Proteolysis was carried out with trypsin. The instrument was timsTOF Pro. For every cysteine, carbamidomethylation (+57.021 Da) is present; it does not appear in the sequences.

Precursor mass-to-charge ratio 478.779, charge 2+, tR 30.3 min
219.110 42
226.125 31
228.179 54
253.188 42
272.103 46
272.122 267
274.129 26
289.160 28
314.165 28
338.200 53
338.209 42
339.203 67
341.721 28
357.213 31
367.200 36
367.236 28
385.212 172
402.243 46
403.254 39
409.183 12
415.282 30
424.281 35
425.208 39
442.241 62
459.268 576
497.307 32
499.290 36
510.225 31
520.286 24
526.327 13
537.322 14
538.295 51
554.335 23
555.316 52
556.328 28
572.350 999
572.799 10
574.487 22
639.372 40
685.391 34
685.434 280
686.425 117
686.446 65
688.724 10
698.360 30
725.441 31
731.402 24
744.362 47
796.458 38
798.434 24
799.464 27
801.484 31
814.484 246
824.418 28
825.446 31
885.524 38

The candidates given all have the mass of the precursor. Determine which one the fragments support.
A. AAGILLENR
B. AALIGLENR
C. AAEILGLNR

C - AAEILGLNR. Matched b and y ions per candidate: 3 for A, 3 for B and 10 for C.

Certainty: confident
Assigned peaks:
mz,ion
289.160,y2
402.243,y3
459.268,y4
572.350,y5
685.434,y6
814.484,y7
885.524,y8
272.122,b3
385.212,b4
555.316,b6
442.241,y4-NH3
796.458,y7-H2O
367.200,b4-H2O
357.213,a4